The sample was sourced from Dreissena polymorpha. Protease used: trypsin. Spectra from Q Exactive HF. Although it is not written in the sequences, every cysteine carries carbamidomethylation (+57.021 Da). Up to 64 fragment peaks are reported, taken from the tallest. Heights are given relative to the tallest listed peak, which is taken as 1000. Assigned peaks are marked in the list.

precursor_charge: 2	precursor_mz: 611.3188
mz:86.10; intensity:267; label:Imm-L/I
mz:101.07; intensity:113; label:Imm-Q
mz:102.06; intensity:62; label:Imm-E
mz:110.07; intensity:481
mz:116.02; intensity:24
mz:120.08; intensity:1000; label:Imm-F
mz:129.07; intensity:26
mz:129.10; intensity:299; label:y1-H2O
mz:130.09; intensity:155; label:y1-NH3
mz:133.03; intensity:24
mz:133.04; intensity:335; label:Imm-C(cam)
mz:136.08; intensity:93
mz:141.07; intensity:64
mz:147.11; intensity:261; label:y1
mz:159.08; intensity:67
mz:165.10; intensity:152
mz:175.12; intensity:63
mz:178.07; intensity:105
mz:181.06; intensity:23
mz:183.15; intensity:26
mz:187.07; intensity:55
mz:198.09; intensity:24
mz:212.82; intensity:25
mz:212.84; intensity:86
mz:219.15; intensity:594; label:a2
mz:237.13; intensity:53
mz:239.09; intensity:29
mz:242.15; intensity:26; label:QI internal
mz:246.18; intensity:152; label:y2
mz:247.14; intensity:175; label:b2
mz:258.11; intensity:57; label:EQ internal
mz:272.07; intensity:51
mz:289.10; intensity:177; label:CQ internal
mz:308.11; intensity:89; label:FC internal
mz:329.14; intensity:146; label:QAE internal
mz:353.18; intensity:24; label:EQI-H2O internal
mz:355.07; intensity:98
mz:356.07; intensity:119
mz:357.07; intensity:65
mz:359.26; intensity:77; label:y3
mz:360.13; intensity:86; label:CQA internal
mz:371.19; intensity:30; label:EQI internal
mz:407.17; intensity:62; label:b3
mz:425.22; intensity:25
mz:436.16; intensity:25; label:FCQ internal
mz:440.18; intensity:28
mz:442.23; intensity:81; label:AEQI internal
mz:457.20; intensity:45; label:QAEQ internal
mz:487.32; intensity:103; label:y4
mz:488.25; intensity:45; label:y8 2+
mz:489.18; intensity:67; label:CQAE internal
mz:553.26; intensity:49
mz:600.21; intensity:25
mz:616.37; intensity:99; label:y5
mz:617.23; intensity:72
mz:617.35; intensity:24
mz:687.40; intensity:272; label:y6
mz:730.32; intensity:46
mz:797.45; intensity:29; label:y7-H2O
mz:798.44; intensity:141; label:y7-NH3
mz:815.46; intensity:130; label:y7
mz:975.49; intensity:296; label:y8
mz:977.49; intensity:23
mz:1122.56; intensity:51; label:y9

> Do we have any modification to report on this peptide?
No.

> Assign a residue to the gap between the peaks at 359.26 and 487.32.
The gap amounts to 128.06; the matching residue is glutamine (Q) at residue mass 128.06.

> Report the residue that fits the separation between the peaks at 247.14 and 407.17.
The match is cysteine (C) with carbamidomethylation: gap 160.03, residue mass 160.03.

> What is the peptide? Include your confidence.
VFCQAEQIVK [0.99]